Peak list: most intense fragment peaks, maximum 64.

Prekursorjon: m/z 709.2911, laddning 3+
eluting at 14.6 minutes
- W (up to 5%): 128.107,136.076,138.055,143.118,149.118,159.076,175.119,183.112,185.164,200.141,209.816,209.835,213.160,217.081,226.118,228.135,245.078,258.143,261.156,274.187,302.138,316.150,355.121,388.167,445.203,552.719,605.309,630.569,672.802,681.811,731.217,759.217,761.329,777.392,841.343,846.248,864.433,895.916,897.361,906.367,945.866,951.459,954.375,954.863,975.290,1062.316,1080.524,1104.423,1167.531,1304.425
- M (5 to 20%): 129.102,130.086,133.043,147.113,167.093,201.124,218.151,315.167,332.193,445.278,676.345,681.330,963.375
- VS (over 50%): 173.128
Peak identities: 147.113: y1 | 218.151: y2 | 332.193: y3 | 445.278: y4 | 605.309: y5 | 676.345: y6 | 777.392: y7 | 864.433: y8 | 951.459: y9 | 1167.531: y11 | 761.329: y13++ | 841.343: y14++ | 963.375: y16++ | 201.124: b2 | 316.150: b3 | 954.863: b16++ | 129.102: y1-H2O | 130.086: y1-NH3 | 200.141: y2-H2O | 315.167: y3-NH3 | 672.802: y12-NH3++ | 954.375: y16-H2O++ | 183.112: b2-H2O | 945.866: b16-H2O++ | 173.128: a2 | 217.081: SE internal | 228.135: LN internal | 245.078: DE internal | 355.121: C[Carbamidomethyl]H[Carbamidomethyl] internal | 388.167: C[Carbamidomethyl]LN internal | 133.043: immonium C(cam)
Peptide candidates:
1. SLDEC[Carbamidomethyl]C[Carbamidomethyl]H[Carbamidomethyl]SESSTAC[Carbamidomethyl]LNAK [fairly confident, 85%]
PTMs: carbamidomethylation on C5, carbamidomethylation on C6, carbamidomethylation on H7 and carbamidomethylation on C14 | Formula: C81H132N26O35S3 | Error: +0.2 ppm | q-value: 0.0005 | From protein: Vitamin D-binding protein (GC, Q3MHN5) | Residues: 370-387 | Precursor neutral mass: 2124.851 Da | Residues whose order the peaks leave open: S1-L2, C6-H7, S8-E9

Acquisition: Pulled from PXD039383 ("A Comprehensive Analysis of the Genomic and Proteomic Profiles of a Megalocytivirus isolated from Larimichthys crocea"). Organism of origin: Megalocytivirus sp. Conditions of this sample: strain: FD201807; material: supernatant of virus-infected cells; genome: OQ475017. For digestion, trypsin was used. Setup: Q Exactive HF, HCD.